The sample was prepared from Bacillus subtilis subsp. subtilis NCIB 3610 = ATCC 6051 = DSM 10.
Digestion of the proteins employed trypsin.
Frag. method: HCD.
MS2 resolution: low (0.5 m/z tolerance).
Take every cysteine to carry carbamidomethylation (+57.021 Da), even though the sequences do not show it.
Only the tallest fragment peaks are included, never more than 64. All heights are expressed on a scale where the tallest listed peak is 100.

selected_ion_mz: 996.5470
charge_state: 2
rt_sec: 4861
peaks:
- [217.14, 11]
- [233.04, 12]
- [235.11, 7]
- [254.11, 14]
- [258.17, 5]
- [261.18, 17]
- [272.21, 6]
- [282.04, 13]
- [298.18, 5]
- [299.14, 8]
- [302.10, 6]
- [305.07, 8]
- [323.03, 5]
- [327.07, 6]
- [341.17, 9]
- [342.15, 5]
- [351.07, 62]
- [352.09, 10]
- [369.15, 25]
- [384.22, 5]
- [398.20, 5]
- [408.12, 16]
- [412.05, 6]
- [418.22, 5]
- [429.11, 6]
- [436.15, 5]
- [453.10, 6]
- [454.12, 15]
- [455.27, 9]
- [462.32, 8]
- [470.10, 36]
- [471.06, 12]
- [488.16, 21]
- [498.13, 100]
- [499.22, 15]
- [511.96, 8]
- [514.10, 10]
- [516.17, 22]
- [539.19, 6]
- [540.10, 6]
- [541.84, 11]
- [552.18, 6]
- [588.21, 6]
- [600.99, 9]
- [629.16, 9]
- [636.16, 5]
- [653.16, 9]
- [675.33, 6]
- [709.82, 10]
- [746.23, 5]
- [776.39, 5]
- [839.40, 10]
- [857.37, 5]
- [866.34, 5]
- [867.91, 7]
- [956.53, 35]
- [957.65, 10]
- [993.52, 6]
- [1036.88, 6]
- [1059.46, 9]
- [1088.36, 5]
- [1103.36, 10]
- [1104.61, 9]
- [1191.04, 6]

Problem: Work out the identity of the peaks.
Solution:
  254.11 a3
  282.04 b3
  305.07 y3
  341.17 a4
  351.07 b4-H2O
  369.15 b4
  418.22 y4
  488.16 a5
  498.13 b5-H2O
  516.17 b5
  552.18 y11^2
  588.21 y6
  629.16 b6
  675.33 y7
  746.23 y8
  956.53 y10
  957.65 y10 M+1

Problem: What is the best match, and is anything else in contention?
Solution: (pyro)-QGISFIPYFPLASGLLTGK, high

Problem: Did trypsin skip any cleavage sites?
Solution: Zero missed sites.

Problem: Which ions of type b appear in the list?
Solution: b3, b4, b5 and b6.

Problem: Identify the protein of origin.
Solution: Uncharacterized oxidoreductase YccK (yccK, P46905), residues 198 to 216.

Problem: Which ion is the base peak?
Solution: You are looking at b5-H2O at m/z 498.13, which corresponds to the first 5 residues (QGISF), charge 1+ after loss of water.